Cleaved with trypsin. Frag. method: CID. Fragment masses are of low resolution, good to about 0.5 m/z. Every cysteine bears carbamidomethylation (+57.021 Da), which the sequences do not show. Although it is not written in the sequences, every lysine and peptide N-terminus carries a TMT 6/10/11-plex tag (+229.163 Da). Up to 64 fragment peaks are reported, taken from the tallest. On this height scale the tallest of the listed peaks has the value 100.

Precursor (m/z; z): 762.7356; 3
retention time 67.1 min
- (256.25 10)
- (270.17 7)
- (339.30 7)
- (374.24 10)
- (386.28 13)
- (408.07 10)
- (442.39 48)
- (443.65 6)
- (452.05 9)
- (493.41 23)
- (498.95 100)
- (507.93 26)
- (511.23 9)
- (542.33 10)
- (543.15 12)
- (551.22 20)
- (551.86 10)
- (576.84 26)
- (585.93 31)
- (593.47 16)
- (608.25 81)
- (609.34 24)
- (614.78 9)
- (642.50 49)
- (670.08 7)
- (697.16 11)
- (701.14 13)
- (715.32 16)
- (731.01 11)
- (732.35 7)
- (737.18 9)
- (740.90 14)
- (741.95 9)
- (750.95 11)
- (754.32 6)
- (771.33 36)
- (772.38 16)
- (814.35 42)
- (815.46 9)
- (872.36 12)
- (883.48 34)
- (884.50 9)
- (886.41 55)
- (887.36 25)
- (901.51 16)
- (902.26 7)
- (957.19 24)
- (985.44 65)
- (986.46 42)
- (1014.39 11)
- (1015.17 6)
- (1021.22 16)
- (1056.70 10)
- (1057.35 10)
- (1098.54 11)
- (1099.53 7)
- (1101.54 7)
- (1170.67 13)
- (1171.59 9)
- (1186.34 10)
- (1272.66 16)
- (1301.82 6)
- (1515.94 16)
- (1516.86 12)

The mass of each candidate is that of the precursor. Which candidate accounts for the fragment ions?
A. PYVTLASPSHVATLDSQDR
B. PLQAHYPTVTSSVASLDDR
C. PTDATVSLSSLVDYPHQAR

C. Matching the b and y ions to the spectrum gives 3 for A, 2 for B and 27 for C.

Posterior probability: 99%
What each peak is: 256.25 y4 2+, 374.24 y3, 386.28 y6 2+, 443.65 y7 2+, 493.41 y8 2+, 507.93 b8 2+, 511.23 y4, 542.33 b9-H2O 2+, 543.15 b3, 551.22 b9 2+, 585.93 b10-H2O 2+, 593.47 y10 2+, 608.25 y5, 609.34 y5 isotope, 642.50 b11-H2O 2+, 701.14 b12 2+, 715.32 b5, 737.18 y13 2+, 754.32 y6-NH3, 771.33 y6, 772.38 y6 isotope, 814.35 b6, 815.46 b6 isotope, 872.36 y16 2+, 883.48 b7-H2O, 884.50 b7-H2O isotope, 886.41 y7, 887.36 y7 isotope, 901.51 b7, 957.19 b16 2+, 985.44 y8, 986.46 y8 isotope, 1014.39 b8, 1021.22 b17 2+, 1056.70 b18 2+, 1098.54 y9, 1099.53 y9 isotope, 1101.54 b9, 1272.66 y11, 1301.82 b11